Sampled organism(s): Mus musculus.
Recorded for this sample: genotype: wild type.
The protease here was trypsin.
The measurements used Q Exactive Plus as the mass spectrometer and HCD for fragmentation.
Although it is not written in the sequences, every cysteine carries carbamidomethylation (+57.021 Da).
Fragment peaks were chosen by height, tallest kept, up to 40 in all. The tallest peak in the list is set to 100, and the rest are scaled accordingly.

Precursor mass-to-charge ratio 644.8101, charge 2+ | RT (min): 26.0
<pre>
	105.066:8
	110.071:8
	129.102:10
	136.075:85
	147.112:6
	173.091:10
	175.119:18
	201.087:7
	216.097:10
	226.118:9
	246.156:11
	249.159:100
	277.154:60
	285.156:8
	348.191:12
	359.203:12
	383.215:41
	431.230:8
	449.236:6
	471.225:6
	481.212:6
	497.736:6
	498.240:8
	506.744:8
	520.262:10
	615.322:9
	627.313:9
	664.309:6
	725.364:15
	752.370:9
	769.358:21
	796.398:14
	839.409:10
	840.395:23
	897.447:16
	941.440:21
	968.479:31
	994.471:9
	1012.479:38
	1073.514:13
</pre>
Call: SQSFSHQQPSR (prob. 0.90)
Elemental formula: C53H81N19O19
Theoretical neutral mass: 1287.5956 Da
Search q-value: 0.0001
Taxon: Mus musculus
Precursor neutral mass: 1287.606 Da
Peaks accounted for: 110.071 is immonium H; 175.119 is y1+; 216.097 is b2+; 359.203 is y3+; 615.322 is y5+; 839.409 is y7+; 1073.514 is y9+